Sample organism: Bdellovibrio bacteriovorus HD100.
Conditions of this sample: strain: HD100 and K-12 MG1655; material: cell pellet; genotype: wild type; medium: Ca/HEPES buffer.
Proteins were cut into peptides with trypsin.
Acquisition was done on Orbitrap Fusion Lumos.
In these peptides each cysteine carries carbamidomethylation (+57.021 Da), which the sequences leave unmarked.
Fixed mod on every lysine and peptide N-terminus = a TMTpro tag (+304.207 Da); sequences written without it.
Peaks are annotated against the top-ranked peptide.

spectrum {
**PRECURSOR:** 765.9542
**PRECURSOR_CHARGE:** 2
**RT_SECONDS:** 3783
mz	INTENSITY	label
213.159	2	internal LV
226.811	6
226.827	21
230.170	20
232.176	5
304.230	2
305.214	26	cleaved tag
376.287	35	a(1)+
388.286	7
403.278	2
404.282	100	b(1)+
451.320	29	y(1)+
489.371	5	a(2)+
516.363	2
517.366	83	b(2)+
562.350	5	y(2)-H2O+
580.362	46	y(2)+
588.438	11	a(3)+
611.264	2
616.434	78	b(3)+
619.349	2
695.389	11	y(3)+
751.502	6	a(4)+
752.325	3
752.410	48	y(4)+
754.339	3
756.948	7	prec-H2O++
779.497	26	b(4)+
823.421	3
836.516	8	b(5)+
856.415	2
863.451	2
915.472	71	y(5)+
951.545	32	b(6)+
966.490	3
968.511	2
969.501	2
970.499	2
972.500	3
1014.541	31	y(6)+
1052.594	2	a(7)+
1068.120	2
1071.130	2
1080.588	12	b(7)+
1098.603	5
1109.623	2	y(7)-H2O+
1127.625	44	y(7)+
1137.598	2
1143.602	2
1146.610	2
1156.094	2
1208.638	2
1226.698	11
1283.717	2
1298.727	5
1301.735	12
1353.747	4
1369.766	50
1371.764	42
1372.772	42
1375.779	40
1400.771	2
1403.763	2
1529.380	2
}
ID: VLVYGDEK, probability 99%
Elemental formula: C58[13C]14H117N11[15N]4O20 | Precursor error: -0.8 ppm | Explained intensity: 69% | Source protein: Peptidase, M16 family (Bd1078, Q6MNZ4) | Location: 450-457 | Precursor neutral mass: 1529.894 Da